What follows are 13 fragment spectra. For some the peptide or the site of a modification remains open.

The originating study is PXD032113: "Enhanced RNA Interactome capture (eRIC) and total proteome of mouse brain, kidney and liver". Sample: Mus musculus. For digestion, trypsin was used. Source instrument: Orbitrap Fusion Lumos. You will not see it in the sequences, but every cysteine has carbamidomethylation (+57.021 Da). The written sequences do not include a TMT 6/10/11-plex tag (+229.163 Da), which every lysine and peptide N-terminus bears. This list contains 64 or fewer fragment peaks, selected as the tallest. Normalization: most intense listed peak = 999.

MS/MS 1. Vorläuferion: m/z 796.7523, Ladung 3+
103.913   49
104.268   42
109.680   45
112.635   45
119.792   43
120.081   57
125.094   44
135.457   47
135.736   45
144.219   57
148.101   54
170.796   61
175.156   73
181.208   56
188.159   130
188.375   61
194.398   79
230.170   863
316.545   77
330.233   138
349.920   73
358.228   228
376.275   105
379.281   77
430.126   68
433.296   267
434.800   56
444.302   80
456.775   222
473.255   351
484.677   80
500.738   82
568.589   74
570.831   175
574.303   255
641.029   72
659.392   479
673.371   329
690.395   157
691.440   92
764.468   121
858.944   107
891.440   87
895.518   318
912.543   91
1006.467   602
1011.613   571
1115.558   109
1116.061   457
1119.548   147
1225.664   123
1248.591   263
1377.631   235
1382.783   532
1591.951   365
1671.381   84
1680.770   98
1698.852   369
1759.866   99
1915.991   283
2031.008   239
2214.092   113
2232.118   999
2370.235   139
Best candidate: QDTVW[+31.9898]DIEEVPRPEGK (confidence 0.90)
Elemental formula: C99[13C]8H168N24[15N]2O35 | Taxon: Mus musculus | Order taken from the database: P11-R12, P13-E14
Peak assignments: 230.170 -> whole tag | 330.233 -> a1 | 358.228 -> b1 | 376.275 -> y1 | 433.296 -> y2 | 456.775 -> y6++ | 473.255 -> b2 | 570.831 -> y8++ | 574.303 -> b3 | 659.392 -> y4 | 673.371 -> b4 | 891.440 -> b5 | 895.518 -> y6-NH3 | 912.543 -> y6 | 1006.467 -> b6 | 1011.613 -> y7 | 1119.548 -> b7 | 1248.591 -> b8 | 1377.631 -> b9 | 1382.783 -> y10 | 1698.852 -> y12-NH3 | 1915.991 -> y14 | 2031.008 -> y15

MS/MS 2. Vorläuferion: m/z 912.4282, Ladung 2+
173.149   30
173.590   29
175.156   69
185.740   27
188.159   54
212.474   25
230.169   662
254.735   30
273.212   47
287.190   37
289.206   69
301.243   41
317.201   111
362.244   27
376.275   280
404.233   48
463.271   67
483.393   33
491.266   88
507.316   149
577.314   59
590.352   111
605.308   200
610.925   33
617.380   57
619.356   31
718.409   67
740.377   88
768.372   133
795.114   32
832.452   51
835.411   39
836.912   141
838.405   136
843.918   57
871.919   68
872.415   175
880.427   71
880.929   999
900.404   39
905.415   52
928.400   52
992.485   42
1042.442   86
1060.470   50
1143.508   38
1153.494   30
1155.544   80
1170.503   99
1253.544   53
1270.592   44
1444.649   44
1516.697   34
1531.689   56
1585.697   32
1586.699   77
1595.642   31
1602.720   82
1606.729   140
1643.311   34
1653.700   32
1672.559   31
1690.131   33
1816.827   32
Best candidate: SSSNYCNQM[+15.9949]MK (confidence 0.99)
Elemental formula: C68[13C]8H124N18[15N]2O25S3 | Taxon: Bos taurus | Order taken from the database: none
Peak assignments: 230.169 -> whole tag | 289.206 -> a1 | 317.201 -> b1 | 376.275 -> y1 | 404.233 -> b2 | 463.271 -> a3 | 491.266 -> b3 | 507.316 -> y2 | 577.314 -> a4 | 590.352 -> y3-CH4SO | 605.308 -> b4 | 718.409 -> y4-CH4SO | 740.377 -> a5 | 768.372 -> b5 | 832.452 -> y5-CH4SO | 880.427 -> precursor-CH4SO++ | 900.404 -> a6 | 928.400 -> b6 | 992.485 -> y6-CH4SO | 1042.442 -> b7 | 1155.544 -> y7-CH4SO | 1170.503 -> b8 | 1253.544 -> b9-CH4SO

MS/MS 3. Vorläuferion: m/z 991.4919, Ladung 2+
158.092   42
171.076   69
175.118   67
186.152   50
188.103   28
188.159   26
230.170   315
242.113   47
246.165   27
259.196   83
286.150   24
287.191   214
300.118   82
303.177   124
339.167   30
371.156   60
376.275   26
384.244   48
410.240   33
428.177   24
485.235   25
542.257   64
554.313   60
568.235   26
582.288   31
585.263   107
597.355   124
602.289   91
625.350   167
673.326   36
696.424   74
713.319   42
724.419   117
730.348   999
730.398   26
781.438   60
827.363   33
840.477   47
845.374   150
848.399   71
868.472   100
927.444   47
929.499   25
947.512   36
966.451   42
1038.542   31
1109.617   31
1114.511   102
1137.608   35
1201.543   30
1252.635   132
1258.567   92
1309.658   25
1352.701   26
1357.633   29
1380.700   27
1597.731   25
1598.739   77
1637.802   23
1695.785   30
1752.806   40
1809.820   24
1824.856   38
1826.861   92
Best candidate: no confident match

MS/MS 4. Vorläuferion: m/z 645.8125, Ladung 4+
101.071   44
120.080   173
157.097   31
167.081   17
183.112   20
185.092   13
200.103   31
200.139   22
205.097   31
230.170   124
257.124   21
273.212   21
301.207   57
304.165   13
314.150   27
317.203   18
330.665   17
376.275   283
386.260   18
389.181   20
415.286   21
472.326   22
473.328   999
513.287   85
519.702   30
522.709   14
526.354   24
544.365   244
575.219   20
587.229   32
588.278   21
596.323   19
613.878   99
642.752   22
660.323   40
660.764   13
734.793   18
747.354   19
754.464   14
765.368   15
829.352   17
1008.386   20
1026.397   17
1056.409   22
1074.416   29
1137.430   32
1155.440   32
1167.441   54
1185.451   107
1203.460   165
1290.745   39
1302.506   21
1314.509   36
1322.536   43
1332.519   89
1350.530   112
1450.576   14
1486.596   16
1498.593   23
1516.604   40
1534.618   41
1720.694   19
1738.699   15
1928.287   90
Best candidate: APDM[+15.9949]SSSEEFPSFGAQVAPK with an aluminium ion in place of three protons (+23.958 Da) (unlocalised) (confidence 0.90)
Taxon: Mus musculus
Peak assignments: 101.071 -> Q immonium | 120.080 -> F immonium | 157.097 -> int(PS-CO) | 167.081 -> int(PS-H2O) | 185.092 -> int(PS) | 200.103 -> int(AQ) | 205.097 -> int(FG) | 230.170 -> whole tag | 257.124 -> int(GAQ) | 273.212 -> a1 | 301.207 -> b1 | 376.275 -> y1 | 389.181 -> int(PSFG) | 473.328 -> y2 | 513.287 -> b3 | 526.354 -> y3-H2O | 544.365 -> y3 | 588.278 -> int(PSFGAQ) | 596.323 -> b4-CH4SO | 660.323 -> b4 | 747.354 -> b5 | 754.464 -> y5-NH3 | 1056.409 -> b8-H2O | 1074.416 -> b8 | 1185.451 -> b9-H2O | 1203.460 -> b9 | 1322.536 -> a10 | 1332.519 -> b10-H2O | 1350.530 -> b10 | 1516.604 -> b12-H2O | 1534.618 -> b12 | 1720.694 -> b14-H2O | 1738.699 -> b14

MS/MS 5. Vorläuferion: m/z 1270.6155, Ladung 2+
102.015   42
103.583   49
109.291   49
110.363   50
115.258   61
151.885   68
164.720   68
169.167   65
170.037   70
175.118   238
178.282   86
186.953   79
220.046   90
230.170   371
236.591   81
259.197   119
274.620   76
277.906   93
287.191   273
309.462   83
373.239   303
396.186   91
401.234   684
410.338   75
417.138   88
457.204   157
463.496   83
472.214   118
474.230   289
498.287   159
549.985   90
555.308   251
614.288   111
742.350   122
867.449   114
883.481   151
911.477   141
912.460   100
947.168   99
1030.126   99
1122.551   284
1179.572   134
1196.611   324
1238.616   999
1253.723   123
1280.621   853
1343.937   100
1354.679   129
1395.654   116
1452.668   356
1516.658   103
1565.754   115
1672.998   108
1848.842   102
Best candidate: GNPGPTGTIGDTGPP[+15.9949]GLQGM[+15.9949]P[+15.9949]GER (confidence 0.25); or GNPGPTGTIGDTGP[+15.9949]P[+15.9949]GLQGMP[+15.9949]GER (confidence 0.15)
Peak assignments for the first candidate: 175.118 -> y1 | 230.170 -> whole tag | 259.197 -> a1 | 287.191 -> b1 | 373.239 -> a2 | 401.234 -> b2 | 457.204 -> y4-NH3 | 474.230 -> y4 | 498.287 -> b3 | 555.308 -> b4 | 614.288 -> y6-CH4SO | 742.350 -> y7-CH4SO | 883.481 -> a8 | 911.477 -> b8 | 1122.551 -> y11-CH4SO | 1179.572 -> b11-NH3 | 1196.611 -> b11 | 1238.616 -> precursor-CH4SO++ | 1280.621 -> b12-NH3 | 1354.679 -> b13 | 1395.654 -> y14-CH4SO | 1452.668 -> y15-CH4SO | 1516.658 -> y15 | 1565.754 -> y16-CH4SO

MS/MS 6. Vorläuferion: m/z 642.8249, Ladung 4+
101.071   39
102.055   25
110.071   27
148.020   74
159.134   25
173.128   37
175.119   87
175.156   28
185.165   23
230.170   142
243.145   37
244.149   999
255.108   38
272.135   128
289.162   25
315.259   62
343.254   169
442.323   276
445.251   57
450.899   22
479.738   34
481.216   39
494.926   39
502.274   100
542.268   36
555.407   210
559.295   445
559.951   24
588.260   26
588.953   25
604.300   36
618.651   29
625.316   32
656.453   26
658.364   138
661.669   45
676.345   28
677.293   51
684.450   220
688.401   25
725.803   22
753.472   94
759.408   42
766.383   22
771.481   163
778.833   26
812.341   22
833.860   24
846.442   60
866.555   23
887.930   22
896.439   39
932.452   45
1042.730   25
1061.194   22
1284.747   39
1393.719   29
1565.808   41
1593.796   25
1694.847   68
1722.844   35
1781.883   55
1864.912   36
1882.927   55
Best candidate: IVLESLQDTQAQESTVGGGVNR + a calcium ion in place of two protons (+37.947 Da) (site open) (confidence 0.90)
Taxon: Mus musculus
Peak assignments: 101.071 -> Q immonium | 102.055 -> E immonium | 175.119 -> y1 | 230.170 -> whole tag | 272.135 -> y2-NH3 | 289.162 -> y2 | 315.259 -> a1 | 343.254 -> b1 | 442.323 -> b2 | 445.251 -> y4 | 479.738 -> y10-NH3++ | 502.274 -> y5 | 542.268 -> y6-NH3 | 555.407 -> b3 | 559.295 -> y6 | 656.453 -> a4 | 658.364 -> y7 | 684.450 -> b4 | 753.472 -> b5-H2O | 759.408 -> y8 | 771.481 -> b5 | 778.833 -> y15++ | 833.860 -> y16-H2O++ | 846.442 -> y9 | 866.555 -> b6-H2O | 1565.808 -> a12 | 1593.796 -> b12 | 1694.847 -> a13 | 1722.844 -> b13

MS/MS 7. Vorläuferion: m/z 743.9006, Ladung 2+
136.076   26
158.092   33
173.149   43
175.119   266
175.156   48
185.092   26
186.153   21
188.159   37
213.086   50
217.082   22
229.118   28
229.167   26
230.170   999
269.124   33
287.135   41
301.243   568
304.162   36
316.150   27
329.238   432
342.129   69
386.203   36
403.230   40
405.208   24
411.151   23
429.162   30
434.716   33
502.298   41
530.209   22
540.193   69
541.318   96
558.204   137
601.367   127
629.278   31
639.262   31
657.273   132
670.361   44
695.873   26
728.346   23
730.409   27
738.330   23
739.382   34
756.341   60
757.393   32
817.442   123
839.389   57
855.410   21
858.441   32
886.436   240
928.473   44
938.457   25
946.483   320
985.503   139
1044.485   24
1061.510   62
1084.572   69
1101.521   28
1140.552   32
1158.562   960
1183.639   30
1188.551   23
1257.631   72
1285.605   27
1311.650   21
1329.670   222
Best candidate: unidentified

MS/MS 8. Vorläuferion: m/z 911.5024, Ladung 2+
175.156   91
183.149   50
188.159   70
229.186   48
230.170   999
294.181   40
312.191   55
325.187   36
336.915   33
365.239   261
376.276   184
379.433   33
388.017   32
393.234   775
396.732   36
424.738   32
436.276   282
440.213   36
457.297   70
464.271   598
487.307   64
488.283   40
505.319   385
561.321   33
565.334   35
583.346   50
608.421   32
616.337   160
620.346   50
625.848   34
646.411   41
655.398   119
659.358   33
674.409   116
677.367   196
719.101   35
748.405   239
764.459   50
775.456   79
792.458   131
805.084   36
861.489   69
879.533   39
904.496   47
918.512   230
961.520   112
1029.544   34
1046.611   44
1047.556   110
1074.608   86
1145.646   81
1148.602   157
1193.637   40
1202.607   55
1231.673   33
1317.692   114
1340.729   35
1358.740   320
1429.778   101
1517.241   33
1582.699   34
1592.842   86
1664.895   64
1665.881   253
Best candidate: YAPLTEGLAGDEK (confidence 0.99)
Elemental formula: C76[13C]8H134N16[15N]2O26 | Taxon: Mus musculus | Order taken from the database: none
Peak assignments: 230.170 -> whole tag | 294.181 -> int(PLT-H2O) | 312.191 -> int(PLT) | 365.239 -> a1 | 376.276 -> y1 | 393.234 -> b1 | 436.276 -> a2 | 464.271 -> b2 | 487.307 -> y2-H2O | 505.319 -> y2 | 561.321 -> b3 | 620.346 -> y3 | 646.411 -> a4 | 659.358 -> y4-H2O | 674.409 -> b4 | 677.367 -> y4 | 748.405 -> y5 | 775.456 -> b5 | 861.489 -> y6 | 904.496 -> b6 | 918.512 -> y7 | 961.520 -> b7 | 1029.544 -> y8-H2O | 1046.611 -> a8 | 1047.556 -> y8 | 1074.608 -> b8 | 1145.646 -> b9 | 1148.602 -> y9 | 1317.692 -> b11 | 1340.729 -> y11-H2O | 1358.740 -> y11 | 1429.778 -> y12

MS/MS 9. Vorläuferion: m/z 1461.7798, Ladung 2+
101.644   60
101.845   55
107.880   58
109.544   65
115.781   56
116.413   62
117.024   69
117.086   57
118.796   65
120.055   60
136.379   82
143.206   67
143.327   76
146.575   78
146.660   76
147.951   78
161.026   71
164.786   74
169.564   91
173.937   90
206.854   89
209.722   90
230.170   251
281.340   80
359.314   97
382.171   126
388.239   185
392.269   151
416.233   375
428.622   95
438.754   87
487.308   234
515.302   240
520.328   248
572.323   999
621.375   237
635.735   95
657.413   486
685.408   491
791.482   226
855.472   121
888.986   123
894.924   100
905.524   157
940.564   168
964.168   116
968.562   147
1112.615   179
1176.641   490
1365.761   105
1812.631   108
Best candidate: no reliable match

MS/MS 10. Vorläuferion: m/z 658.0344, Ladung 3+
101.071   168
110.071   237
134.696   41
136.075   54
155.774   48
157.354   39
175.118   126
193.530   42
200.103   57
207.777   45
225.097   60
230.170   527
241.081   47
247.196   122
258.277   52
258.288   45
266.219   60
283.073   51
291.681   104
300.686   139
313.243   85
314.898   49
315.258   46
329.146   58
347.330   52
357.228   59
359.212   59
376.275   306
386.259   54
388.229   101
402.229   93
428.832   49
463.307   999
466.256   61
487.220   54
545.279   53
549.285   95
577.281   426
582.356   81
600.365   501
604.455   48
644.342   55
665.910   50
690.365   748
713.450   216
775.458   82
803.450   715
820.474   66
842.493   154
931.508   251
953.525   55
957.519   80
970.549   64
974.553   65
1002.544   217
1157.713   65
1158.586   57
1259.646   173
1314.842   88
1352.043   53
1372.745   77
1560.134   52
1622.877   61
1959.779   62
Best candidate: W[+31.9898]ELIQAQELHSK (confidence 0.90)
Elemental formula: C83[13C]8H144N20[15N]2O26 | Taxon: Mus musculus | Order taken from the database: W1-E2
Peak assignments: 101.071 -> Q immonium | 110.071 -> H immonium | 200.103 -> int(QA) | 225.097 -> int(HS) | 230.170 -> whole tag | 291.681 -> y3-H2O++ | 300.686 -> y3++ | 329.146 -> int(AQE) | 357.228 -> y4++ | 376.275 -> y1 | 463.307 -> y2 | 549.285 -> a2 | 577.281 -> b2 | 582.356 -> y3-H2O | 600.365 -> y3 | 690.365 -> b3 | 713.450 -> y4 | 775.458 -> a4 | 803.450 -> b4 | 842.493 -> y5 | 931.508 -> b5 | 953.525 -> y6-NH3 | 970.549 -> y6 | 974.553 -> a6 | 1002.544 -> b6 | 1259.646 -> b8

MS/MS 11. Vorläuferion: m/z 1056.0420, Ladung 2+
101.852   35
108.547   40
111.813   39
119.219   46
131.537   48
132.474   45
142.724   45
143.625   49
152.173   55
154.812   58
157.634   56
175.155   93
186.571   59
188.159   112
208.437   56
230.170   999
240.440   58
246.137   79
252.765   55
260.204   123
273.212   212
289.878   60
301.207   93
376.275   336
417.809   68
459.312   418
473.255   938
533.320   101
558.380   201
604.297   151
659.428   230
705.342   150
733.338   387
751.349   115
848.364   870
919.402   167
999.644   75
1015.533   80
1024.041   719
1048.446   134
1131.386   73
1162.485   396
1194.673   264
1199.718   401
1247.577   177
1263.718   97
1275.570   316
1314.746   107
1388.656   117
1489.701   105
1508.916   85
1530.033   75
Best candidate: AGDMEN[+0.9840]AENILTVM[+15.9949]K (confidence 0.99)
Elemental formula: C83[13C]8H153N19[15N]2O31S2 | Taxon: Mus musculus | Order taken from the database: G2-D3, V13-M14
Peak assignments: 230.170 -> whole tag | 273.212 -> a1 | 301.207 -> b1 | 376.275 -> y1 | 459.312 -> y2-CH4SO | 473.255 -> b3 | 558.380 -> y3-CH4SO | 604.297 -> b4 | 659.428 -> y4-CH4SO | 705.342 -> a5 | 733.338 -> b5 | 848.364 -> b6 | 919.402 -> b7 | 999.644 -> y7-CH4SO | 1024.041 -> precursor-CH4SO++ | 1048.446 -> b8 | 1162.485 -> b9 | 1199.718 -> y9-CH4SO | 1247.577 -> a10 | 1263.718 -> y9 | 1275.570 -> b10 | 1314.746 -> y10-CH4SO | 1388.656 -> b11 | 1489.701 -> b12

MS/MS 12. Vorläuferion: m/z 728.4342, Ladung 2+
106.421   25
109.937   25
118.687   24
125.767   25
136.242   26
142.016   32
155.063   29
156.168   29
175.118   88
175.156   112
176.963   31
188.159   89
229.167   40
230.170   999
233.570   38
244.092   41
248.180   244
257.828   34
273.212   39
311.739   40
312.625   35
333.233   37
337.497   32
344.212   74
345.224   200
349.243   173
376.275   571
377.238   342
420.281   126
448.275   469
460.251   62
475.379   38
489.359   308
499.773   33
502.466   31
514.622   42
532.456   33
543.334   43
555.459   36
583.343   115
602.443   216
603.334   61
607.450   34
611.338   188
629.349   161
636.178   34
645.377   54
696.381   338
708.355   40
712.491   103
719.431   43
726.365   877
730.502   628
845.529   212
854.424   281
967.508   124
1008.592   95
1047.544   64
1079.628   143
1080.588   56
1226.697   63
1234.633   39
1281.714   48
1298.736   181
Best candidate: FAYN[+0.9840]QLIK (confidence 0.99)
Elemental formula: C64[13C]8H112N12[15N]2O17 | Taxon: Mus musculus | Order taken from the database: none
Peak assignments: 230.170 -> whole tag | 244.092 -> int(N[+0.9840]Q) | 349.243 -> a1 | 376.275 -> y1 | 377.238 -> b1 | 420.281 -> a2 | 448.275 -> b2 | 489.359 -> y2 | 583.343 -> a3 | 602.443 -> y3 | 611.338 -> b3 | 708.355 -> b4-H2O | 712.491 -> y4-H2O | 719.431 -> precursor-H2O++ | 726.365 -> b4 | 730.502 -> y4 | 845.529 -> y5 | 854.424 -> b5 | 967.508 -> b6 | 1008.592 -> y6 | 1079.628 -> y7 | 1080.588 -> b7

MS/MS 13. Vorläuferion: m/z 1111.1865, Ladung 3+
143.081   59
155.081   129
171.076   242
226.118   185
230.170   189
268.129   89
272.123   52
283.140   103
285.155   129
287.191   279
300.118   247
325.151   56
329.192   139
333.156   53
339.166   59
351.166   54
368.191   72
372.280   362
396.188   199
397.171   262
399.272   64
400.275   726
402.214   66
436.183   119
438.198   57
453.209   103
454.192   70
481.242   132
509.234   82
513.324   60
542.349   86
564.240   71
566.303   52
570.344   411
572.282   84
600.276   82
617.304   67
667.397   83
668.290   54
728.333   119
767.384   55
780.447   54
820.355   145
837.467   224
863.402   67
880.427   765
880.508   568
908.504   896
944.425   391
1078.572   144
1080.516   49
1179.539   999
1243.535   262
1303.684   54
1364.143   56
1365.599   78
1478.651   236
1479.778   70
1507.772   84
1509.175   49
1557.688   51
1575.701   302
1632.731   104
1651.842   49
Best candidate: GLP[+15.9949]GPP[+15.9949]GAP[+15.9949]GPQGFQGPP[+15.9949]GEP[+15.9949]GEP[+15.9949]GGSGPM[+15.9949]GPR (confidence 0.35)
Peak assignments: 230.170 -> whole tag | 268.129 -> int(P[+15.9949]GP) | 283.140 -> int(GPQ) | 287.191 -> b1 | 300.118 -> int(P[+15.9949]GE) | 325.151 -> int(GPP[+15.9949]G) | 329.192 -> y3 | 333.156 -> int(QGF) | 339.166 -> int(PP[+15.9949]GA) | 372.280 -> a2 | 396.188 -> int(P[+15.9949]GPQ) | 397.171 -> int(PP[+15.9949]GE) | 400.275 -> b2 | 438.198 -> int(P[+15.9949]GPP[+15.9949]G) | 453.209 -> int(P[+15.9949]GPQG) | 509.234 -> int(P[+15.9949]GPP[+15.9949]GA) | 513.324 -> b3 | 542.349 -> a4 | 566.303 -> y6-CH4SO | 570.344 -> b4 | 600.276 -> int(P[+15.9949]GPQGF) | 667.397 -> b5 | 767.384 -> y9-CH4SO | 780.447 -> b6 | 820.355 -> y17++ | 837.467 -> b7 | 880.427 -> y10-CH4SO | 880.508 -> a8 | 908.504 -> b8 | 944.425 -> y10 | 1078.572 -> b10 | 1179.539 -> y13-CH4SO | 1243.535 -> y13 | 1303.684 -> b12 | 1365.599 -> y15-CH4SO | 1478.651 -> y16-CH4SO | 1479.778 -> a14 | 1507.772 -> b14 | 1575.701 -> y17-CH4SO | 1632.731 -> y18-CH4SO